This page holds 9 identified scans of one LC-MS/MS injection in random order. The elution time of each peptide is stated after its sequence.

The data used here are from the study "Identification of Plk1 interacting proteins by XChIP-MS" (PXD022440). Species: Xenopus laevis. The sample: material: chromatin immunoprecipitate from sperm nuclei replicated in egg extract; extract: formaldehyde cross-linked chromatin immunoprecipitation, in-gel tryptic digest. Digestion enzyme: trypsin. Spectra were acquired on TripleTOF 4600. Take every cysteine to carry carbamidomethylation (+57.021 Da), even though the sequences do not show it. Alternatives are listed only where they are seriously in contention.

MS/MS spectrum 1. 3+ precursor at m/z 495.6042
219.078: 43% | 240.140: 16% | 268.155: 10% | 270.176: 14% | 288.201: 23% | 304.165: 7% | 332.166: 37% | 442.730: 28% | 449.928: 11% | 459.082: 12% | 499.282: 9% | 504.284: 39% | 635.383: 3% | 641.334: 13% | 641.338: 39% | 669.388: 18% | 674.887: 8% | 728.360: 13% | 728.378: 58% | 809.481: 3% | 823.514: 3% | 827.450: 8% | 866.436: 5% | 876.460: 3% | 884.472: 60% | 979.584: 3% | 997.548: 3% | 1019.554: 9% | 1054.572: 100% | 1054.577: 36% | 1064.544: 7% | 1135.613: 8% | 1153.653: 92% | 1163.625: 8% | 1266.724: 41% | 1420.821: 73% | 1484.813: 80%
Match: M[+15.9949]ALVGLGVSHSELR
Match confidence: confident, 99%
Fragment matches:
* 1054.57 = y10
* 1153.65 = y11
* 884.47 = y8
* 219.08 = b2
* 1266.72 = y12
* 641.34 = y5
* 504.28 = y4
* 332.17 = b3
* 442.73 = y8^2
* 288.20 = y2
* 669.39 = y13^2
* 728.36 = y6
* 499.28 = y9^2
* 1135.61 = y11-H2O
* 827.45 = y7
* 304.17 = a3
* 866.44 = y8-H2O
* 997.55 = y9
Retention time: 71.5 min

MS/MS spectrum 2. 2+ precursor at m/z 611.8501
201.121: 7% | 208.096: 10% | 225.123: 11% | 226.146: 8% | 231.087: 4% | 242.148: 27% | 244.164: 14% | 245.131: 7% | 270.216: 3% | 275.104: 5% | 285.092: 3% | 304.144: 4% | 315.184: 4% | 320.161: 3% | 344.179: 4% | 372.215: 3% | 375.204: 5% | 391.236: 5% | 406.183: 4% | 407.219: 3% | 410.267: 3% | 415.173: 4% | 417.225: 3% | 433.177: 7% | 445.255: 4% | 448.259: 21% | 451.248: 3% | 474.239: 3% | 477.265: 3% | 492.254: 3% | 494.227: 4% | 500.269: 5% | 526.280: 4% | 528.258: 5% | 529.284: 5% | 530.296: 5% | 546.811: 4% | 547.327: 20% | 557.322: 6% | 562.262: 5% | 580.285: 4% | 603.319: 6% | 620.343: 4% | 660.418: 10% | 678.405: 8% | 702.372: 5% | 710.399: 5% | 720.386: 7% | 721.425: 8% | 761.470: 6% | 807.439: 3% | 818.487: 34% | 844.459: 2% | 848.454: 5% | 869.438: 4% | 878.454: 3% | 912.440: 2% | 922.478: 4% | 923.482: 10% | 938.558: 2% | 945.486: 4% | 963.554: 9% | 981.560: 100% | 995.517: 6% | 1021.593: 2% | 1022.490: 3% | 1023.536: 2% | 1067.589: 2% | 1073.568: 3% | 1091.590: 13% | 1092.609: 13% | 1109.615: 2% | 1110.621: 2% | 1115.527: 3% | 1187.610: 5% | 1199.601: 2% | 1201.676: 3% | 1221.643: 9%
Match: LQYGTIVGFPK
Match confidence: confident, 99%
Fragment matches:
* 981.56 = y9
* 818.49 = y8
* 242.15 = b2
* 448.26 = y4
* 547.33 = y5
* 244.16 = y2
* 1091.59 = y10-H2O
* 225.12 = b2-NH3
* 660.42 = y6
* 963.55 = y9-H2O
* 245.13 = FP internal
* 761.47 = y7
* 391.24 = y3
* 530.30 = y5-NH3
* 1109.62 = y10
Retention time: 105.2 min

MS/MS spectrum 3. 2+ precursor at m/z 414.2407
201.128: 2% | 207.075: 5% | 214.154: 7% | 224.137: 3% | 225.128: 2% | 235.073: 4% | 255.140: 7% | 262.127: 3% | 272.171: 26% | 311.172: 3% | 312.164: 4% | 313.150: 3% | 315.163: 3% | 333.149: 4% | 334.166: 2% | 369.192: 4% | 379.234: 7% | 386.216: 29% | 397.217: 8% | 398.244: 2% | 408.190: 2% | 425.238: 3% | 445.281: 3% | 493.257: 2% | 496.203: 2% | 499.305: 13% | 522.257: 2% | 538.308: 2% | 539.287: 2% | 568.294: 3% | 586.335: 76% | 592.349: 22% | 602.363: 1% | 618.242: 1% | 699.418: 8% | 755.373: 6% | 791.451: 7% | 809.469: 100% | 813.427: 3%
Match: QLSLNPR
Match confidence: confident, 99%
Fragment matches:
* 586.34 = y5
* 386.22 = y3
* 272.17 = y2
* 499.31 = y4
* 699.42 = y6
* 214.15 = a2
* 369.19 = y3-NH3
* 224.14 = b2-H2O
* 425.24 = b4-NH3
* 311.17 = b3-H2O
* 539.29 = b5-NH3
* 538.31 = b5-H2O
Retention time: 44.3 min

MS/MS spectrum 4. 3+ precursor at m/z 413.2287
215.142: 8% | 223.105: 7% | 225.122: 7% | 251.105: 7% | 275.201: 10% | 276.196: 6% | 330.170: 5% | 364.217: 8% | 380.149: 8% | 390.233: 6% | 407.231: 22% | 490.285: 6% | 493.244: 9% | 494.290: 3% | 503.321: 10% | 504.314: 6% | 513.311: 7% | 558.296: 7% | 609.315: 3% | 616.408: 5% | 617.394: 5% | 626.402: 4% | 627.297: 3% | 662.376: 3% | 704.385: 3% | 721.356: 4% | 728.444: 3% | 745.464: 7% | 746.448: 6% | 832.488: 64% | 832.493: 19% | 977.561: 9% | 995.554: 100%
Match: ELYSEILDKK
Match confidence: confident, 99%
Fragment matches:
* 995.55 = y8
* 832.49 = y7
* 407.23 = precursor-H2O^3
* 503.32 = y4
* 215.14 = a2
* 364.22 = y6-H2O^2
* 380.15 = YSE internal
* 225.12 = b2-H2O
* 251.11 = YS internal
* 745.46 = y6
* 390.23 = y3
* 330.17 = SEI internal
* 616.41 = y5
Retention time: 72.5 min

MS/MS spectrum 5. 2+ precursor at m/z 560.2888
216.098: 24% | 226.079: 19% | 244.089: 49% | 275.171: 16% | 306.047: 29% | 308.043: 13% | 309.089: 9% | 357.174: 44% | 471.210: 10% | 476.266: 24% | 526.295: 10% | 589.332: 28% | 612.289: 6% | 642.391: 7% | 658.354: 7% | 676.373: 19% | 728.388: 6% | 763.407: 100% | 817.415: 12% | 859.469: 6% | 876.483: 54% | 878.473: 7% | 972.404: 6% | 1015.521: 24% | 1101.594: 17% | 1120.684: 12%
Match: NEISSLSNAGK
Match confidence: confident, 99%
Fragment matches:
* 763.41 = y8
* 876.48 = y9
* 244.09 = b2
* 357.17 = b3
* 589.33 = y6
* 216.10 = a2
* 226.08 = b2-H2O
* 676.37 = y7
* 275.17 = y3
* 658.35 = y7-H2O
Retention time: 43.1 min

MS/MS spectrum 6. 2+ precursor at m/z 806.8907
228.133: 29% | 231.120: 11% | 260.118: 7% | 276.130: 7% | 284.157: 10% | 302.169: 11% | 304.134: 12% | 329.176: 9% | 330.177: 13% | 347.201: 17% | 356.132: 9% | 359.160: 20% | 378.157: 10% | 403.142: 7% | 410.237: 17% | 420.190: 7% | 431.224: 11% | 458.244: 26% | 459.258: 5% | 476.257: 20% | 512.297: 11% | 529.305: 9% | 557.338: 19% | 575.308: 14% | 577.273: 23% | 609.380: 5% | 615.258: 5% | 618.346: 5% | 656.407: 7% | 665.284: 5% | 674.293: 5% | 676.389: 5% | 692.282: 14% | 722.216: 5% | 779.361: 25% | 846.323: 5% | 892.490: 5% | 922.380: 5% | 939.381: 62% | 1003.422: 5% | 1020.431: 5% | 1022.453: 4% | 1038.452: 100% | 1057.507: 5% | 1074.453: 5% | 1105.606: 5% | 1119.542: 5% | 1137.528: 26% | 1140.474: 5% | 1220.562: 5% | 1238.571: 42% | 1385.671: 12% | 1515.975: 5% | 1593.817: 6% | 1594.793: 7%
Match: VGAFTVVCSDTEEAK
Match confidence: confident, 99%
Fragment matches:
* 1038.45 = y9
* 939.38 = y8
* 1238.57 = y11
* 228.13 = b3
* 458.24 = b5-H2O
* 1137.53 = b11
* 779.36 = y7
* 577.27 = y5
* 476.26 = b5
* 347.20 = y3
* 575.31 = b6
* 329.18 = y3-H2O
* 674.29 = y6-H2O
* 1020.43 = y9-H2O
* 1119.54 = b11-H2O
* 1220.56 = y11-H2O
Retention time: 79.8 min

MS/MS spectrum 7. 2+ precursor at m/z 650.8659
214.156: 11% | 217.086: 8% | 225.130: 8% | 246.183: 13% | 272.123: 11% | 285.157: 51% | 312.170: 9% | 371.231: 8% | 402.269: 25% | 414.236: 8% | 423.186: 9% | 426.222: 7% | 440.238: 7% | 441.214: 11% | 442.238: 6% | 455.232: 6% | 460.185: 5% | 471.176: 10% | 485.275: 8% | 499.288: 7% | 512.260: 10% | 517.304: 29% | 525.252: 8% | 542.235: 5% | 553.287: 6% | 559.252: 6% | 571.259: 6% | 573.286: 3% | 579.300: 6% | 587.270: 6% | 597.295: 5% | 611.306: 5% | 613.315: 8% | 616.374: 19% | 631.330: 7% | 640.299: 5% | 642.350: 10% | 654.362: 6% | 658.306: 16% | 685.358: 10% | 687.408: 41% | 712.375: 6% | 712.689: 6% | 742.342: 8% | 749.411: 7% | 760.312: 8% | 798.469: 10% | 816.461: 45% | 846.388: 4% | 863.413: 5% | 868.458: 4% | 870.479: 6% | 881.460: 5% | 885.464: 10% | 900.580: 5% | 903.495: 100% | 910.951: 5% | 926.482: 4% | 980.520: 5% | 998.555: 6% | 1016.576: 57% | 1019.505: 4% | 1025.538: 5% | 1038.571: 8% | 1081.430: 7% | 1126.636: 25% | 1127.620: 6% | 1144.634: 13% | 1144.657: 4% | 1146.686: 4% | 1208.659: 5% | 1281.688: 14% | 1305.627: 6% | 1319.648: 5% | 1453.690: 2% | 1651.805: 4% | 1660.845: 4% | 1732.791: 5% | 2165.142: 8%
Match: GVQLSEAVDGVVK
Match confidence: confident, 99%
Fragment matches:
* 903.50 = y9
* 1016.58 = y10
* 285.16 = b3
* 816.46 = y8
* 687.41 = y7
* 517.30 = y5
* 1126.64 = y11-H2O
* 402.27 = y4
* 616.37 = y6
* 246.18 = y2
* 1144.63 = y11
* 685.36 = b7
* 642.35 = precursor-NH3^2
* 885.46 = y9-H2O
* 217.09 = SE internal
* 485.28 = b5
* 499.29 = y5-H2O
* 998.56 = y10-H2O
* 1127.62 = y11-NH3
* 597.30 = b6-NH3
* 881.46 = b9-H2O
Retention time: 89.3 min

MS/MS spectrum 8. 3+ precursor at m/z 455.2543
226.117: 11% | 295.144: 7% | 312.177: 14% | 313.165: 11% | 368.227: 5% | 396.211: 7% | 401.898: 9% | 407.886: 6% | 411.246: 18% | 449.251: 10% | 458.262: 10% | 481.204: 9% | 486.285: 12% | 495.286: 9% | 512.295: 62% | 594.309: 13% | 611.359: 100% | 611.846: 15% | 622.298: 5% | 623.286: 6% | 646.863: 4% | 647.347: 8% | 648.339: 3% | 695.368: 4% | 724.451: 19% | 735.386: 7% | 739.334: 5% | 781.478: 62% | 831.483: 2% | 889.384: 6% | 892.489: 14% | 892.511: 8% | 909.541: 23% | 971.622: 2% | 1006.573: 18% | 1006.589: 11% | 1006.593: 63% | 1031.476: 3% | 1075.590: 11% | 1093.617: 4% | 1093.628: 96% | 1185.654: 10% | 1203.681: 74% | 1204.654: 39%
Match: AAQSPQGLVTVHR
Match confidence: confident, 99%
Fragment matches:
* 611.36 = y5
* 1203.68 = y11-H2O
* 781.48 = y7
* 512.30 = y4
* 1204.65 = y11-NH3
* 909.54 = y8
* 724.45 = y6
* 411.25 = y3
* 1006.57 = y9
* 312.18 = y2
* 1075.59 = y10-H2O
* 449.25 = precursor-H2O^3
* 495.29 = y9-NH3^2
* 892.51 = y8-NH3
* 735.39 = b8-H2O
* 623.29 = b7-NH3
* 622.30 = b7-H2O
* 646.86 = y12^2
* 1093.62 = y10
Retention time: 44.7 min

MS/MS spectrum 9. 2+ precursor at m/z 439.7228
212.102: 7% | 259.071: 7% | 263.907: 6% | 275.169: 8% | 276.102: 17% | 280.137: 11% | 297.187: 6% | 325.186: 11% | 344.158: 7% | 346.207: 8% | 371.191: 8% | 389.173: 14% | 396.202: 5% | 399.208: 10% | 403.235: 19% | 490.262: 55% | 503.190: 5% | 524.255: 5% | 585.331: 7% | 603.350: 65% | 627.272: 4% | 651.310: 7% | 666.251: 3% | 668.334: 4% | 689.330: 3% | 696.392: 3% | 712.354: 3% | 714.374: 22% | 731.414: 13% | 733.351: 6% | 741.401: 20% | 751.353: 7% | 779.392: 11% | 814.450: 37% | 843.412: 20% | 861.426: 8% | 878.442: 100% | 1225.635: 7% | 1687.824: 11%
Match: M[+15.9949]QLSGAGAK
Match confidence: confident, 99%
Fragment matches:
* 878.44 = precursor
* 603.35 = y7
* 490.26 = y6
* 714.37 = y8-NH3
* 403.24 = y5
* 276.10 = b2
* 731.41 = y8
* 325.19 = b3-CH4SO
* 275.17 = y3
* 346.21 = y4
* 212.10 = b2-CH4SO
* 259.07 = b2-NH3
* 585.33 = y7-H2O
* 668.33 = b8-CH4SO
Retention time: 18.9 min